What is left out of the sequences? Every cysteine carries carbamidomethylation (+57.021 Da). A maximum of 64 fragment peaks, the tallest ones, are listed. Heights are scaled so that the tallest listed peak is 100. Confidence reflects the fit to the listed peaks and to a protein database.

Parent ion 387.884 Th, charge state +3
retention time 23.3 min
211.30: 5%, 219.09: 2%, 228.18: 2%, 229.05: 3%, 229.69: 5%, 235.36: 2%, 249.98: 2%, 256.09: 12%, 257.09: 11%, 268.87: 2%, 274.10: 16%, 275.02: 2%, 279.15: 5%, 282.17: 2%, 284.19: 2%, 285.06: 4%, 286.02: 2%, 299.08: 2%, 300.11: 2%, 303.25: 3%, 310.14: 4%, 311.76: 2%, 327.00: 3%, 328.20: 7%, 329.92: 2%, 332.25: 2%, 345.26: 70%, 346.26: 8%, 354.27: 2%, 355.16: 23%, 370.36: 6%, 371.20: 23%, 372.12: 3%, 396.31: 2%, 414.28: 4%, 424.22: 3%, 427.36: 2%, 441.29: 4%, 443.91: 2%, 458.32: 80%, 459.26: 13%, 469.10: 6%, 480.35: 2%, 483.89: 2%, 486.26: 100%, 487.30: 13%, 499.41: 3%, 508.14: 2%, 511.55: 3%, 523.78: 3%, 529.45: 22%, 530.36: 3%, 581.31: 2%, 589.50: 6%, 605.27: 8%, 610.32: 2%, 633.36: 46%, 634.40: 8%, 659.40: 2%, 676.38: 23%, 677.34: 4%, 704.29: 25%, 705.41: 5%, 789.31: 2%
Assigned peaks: a2 = 228.18 | b2 or y2-H2O = 256.09 | y2 = 274.10 | y3-NH3 = 328.20 | y3 = 345.26 | b3 = 371.20 | b3+i = 372.12 | y4-NH3 = 441.29 | y4 = 458.32 | y4+i = 459.26 | b4 = 486.26 | b4+i = 487.30 | y5 = 529.45 | y5+i = 530.36 | a5 = 605.27 | b5 = 633.36 | b5+i = 634.40 | y6 = 676.38 | y6+i = 677.34 | b6 = 704.29 | b6+i = 705.41
Suggested sequence: RVN(+0.98)DFALAVR
Assignment confidence: strong, 95%
Modifications: deamidation on N3; Elemental formula: C51H84N16O15; Calculated mass: 1160.6302 Da; Cleavages seen: 6 of 9; Organism: Caenorhabditis elegans

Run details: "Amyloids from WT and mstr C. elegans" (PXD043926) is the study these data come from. Biological source: Caenorhabditis elegans. The study profiles the amyloid proteome of Caenorhabditis elegans, comparing wild-type (N2) worms with an mstr strain. Amyloids were enriched from young adult worms and analysed by bottom-up proteomics. Experimental condition: strain: N2; genotype: wild type; material: whole worms; time: young adult; extract: amyloid enrichment (water-recovered, NaCl-precipitated insoluble fraction). The enzyme used for digestion was trypsin. Fragmentation was carried out by HCD, with Orbitrap Fusion Lumos as the instrument. Fragment m/z values are accurate only to about 0.5.